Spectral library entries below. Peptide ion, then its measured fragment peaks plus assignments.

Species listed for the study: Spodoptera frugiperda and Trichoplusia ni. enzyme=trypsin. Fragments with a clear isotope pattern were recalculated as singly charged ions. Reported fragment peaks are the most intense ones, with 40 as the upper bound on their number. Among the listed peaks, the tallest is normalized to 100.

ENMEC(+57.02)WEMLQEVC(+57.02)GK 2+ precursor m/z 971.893
(364.165) 100 <y3>; (964.460) 72 <y8>; (1093.504) 69 <y9>; (244.093) 63 <b2>; (1279.576) 57 <y10>
(463.234) 53 <y4>; (586.315) 46; (720.331) 33 <y6>; (703.313) 31 <y6-NH3>; (833.425) 28 <y7>
(226.082) 27 <b2-H2O>; (913.471) 27; (482.289) 25; (204.134) 24 <y2>; (592.277) 23 <y5>
(375.134) 23 <b3>; (357.122) 22 <b3-H2O>; (240.134) 22; (481.284) 20; (1440.614) 20
(169.097) 18; (281.125) 18; (1439.628) 16; (1271.608) 16; (842.439) 14
(386.213) 12; (261.091) 10 <internal ME>; (1569.659) 10; (421.124) 10 <internal MEC(+57.02)>; (476.161) 10 <internal EC(+57.02)W>
(574.268) 10 <y5-H2O>; (242.152) 9 <internal LQ>; (340.097) 9; (129.102) 9 <y1-H2O>; (657.360) 9
(311.173) 9; (502.234) 9 <internal EMLQ>; (469.142) 9; (175.119) 8; (264.099) 8
Est. probability: 0.99

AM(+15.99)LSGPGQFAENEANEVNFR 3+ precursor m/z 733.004
(849.422) 100 <y7>; (778.385) 87 <y6>; (1092.508) 58 <y9>; (1221.551) 45 <y10>; (758.352) 43 <b8>
(219.080) 40 <b2>; (535.300) 38 <y4>; (120.081) 37 <imm F>; (978.465) 36 <y8>; (436.231) 34 <y3>
(138.055) 32; (664.342) 30 <y5>; (905.417) 21 <b9>; (1292.590) 20 <y11>; (630.293) 18 <b7>
(740.345) 18 <b8-H2O>; (1075.481) 17 <y9-NH3>; (1439.656) 16 <y12>; (202.053) 15; (419.201) 15 <b4>
(476.220) 15 <b5>; (1275.560) 15 <y11-NH3>; (244.093) 14 <internal EN>; (647.322) 14 <y5-NH3>; (332.163) 14 <b3>
(1204.520) 12 <y10-NH3>; (761.362) 12 <y6-NH3>; (283.141) 12 <internal PGQ>; (175.119) 10 <y1>; (961.441) 10 <y8-NH3>
(888.400) 9 <b9-NH3>; (960.452) 9 <y8-H2O>; (322.187) 9 <y2>; (226.084) 9 <internal EN-H2O>; (315.129) 8 <internal AEN>
(646.331) 7 <y5-H2O>; (832.398) 7 <y7-NH3>; (216.098) 6 <internal EN-CO>; (340.162) 6 <internal GPGQ>; (1105.505) 6 <b11>
Est. probability: 0.99

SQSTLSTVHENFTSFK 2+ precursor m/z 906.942
(1009.475) 100 <y8>; (1296.618) 87 <y11>; (216.098) 65 <b2>; (1597.775) 37 <y14>; (1409.716) 32 <y12>
(872.414) 32 <y7>; (1108.533) 31 <y9>; (1209.589) 30 <y10>; (386.166) 28 <b4-H2O>; (743.382) 20 <y6>
(368.157) 20; (381.214) 16 <y3>; (284.162) 16; (702.323) 15; (1047.520) 15
(1510.772) 15 <y13>; (285.118) 14 <b3-H2O>; (802.333) 14; (1332.595) 12; (147.113) 9 <y1>
(294.181) 9 <y2>; (181.061) 8; (1511.752) 8; (303.131) 7 <b3>; (1070.496) 7 <b10>
(499.253) 7 <b5-H2O>; (129.102) 7 <y1-H2O>; (482.260) 7 <y4>; (756.381) 7; (799.392) 6 <y14 2+>
(1298.643) 6; (835.354) 6; (652.804) 6; (751.350) 6 <b14-H2O 2+>; (649.321) 5
(898.960) 5; (454.231) 5; (899.427) 5; (1278.629) 5 <y11-H2O>; (199.071) 5 <b2-NH3>
Est. probability: 0.99

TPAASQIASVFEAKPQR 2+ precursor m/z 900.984
(1132.611) 100 <y10>; (1061.568) 45 <y9>; (1245.710) 35 <y11>; (1460.792) 34 <y13>; (400.230) 30 <y3>
(1373.746) 30 <y12>; (270.145) 25 <b3>; (875.468) 22 <y7>; (538.265) 20 <b6-H2O>; (1246.695) 19
(1602.839) 10 <y15>; (599.360) 10 <y5>; (974.549) 10 <y8>; (341.183) 9 <b4>; (1531.815) 9 <y14>
(556.273) 9 <b6>; (199.108) 9 <b2>; (1532.839) 9; (428.215) 8 <b5>; (728.403) 8 <y6>
(175.120) 8 <y1>; (252.135) 7 <b3-H2O>; (455.232) 7; (892.500) 7; (876.492) 7
(240.134) 6 <internal PAA>; (350.994) 5; (314.280) 5; (184.260) 4; (172.171) 4
(144.644) 4; (127.103) 4; (120.056) 3
Est. probability: 0.99